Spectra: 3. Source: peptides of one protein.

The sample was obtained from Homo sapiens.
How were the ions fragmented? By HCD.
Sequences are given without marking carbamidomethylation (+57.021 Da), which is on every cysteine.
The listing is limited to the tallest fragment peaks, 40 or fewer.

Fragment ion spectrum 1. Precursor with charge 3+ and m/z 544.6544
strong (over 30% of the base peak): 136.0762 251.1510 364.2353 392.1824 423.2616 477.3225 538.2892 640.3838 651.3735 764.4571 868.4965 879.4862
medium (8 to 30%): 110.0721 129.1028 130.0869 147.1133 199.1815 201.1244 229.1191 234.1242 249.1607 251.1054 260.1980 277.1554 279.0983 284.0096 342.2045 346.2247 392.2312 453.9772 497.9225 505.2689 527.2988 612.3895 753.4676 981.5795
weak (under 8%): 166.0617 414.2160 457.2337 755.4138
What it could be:
  IHLLYLDLLDYLK | 0.99
What each peak is: immonium H (110.0721), y1-H2O (129.1028), y1-NH3 (130.0869), immonium Y (136.0762), y1 (147.1133), internal LD-CO (201.1244), internal LD (229.1191), internal LY-CO (249.1607), internal DY-CO (251.1054), b2 (251.1510), y2 (260.1980), internal LY (277.1554), internal DY (279.0983), internal LDL (342.2045), b3-H2O (346.2247), b3 (364.2353), internal YLD (392.1824), y3 (423.2616), internal DLLD (457.2337), b4 (477.3225), internal LYLD (505.2689), internal HLLY (527.2988), y4 (538.2892), a5 (612.3895), b5 (640.3838), y5 (651.3735), b6 (753.4676), y6 (764.4571), b7 (868.4965), y7 (879.4862), b8 (981.5795)

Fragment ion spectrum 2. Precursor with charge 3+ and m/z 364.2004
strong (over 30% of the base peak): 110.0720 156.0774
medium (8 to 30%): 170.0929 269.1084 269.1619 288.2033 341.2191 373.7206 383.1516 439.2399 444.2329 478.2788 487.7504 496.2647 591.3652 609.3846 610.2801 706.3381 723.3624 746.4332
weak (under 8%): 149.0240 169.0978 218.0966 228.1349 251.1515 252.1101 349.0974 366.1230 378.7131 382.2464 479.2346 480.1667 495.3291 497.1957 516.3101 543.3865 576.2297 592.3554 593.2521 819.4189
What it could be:
  VNMHNLLIH | 0.99
What each peak is: immonium H (110.0720), y1 (156.0774), internal NL (228.1349), y2-H2O (251.1515), internal HN (252.1101), internal MH (269.1084), y2 (269.1619), internal NLL (341.2191), y6++ (373.7206), y3 (382.2464), internal NMH (383.1516), y7++ (439.2399), internal HNLL (478.2788), y8-NH3++ (487.7504), y4 (495.3291), y8++ (496.2647), internal NMHN (497.1957), y6 (746.4332)

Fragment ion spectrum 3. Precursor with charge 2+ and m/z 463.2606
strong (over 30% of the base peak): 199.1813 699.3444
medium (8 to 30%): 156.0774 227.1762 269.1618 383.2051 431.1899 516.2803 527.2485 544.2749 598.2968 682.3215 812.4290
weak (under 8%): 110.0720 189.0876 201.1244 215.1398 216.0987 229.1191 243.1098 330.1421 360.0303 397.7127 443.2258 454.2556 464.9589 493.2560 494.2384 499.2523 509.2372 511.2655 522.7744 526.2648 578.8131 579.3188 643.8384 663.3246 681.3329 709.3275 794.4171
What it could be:
  IITSQNIH | 0.99
What each peak is: immonium H (110.0720), y1 (156.0774), internal TS (189.0876), a2 (199.1813), internal IT (215.1398), internal SQ (216.0987), b2 (227.1762), internal QN (243.1098), y2 (269.1618), internal SQN (330.1421), y3 (383.2051), y7-H2O++ (397.7127), internal TSQN (431.1899), internal SQNI (443.2258), prec-H2O++ (454.2556), y4-H2O (493.2560), y4-NH3 (494.2384), y4 (511.2655), y5 (598.2968), y6-H2O (681.3329), y6-NH3 (682.3215), y6 (699.3444), y7-H2O (794.4171), y7 (812.4290)

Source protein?
Coiled-coil domain-containing protein 183 (CCDC183, Q5T5S1).

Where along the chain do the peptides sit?
VNMHNLLIH (104-112), IITSQNIH (162-169), IHLLYLDLLDYLK (168-180).

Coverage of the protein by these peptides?
In residues: 28 of 534, or 5%.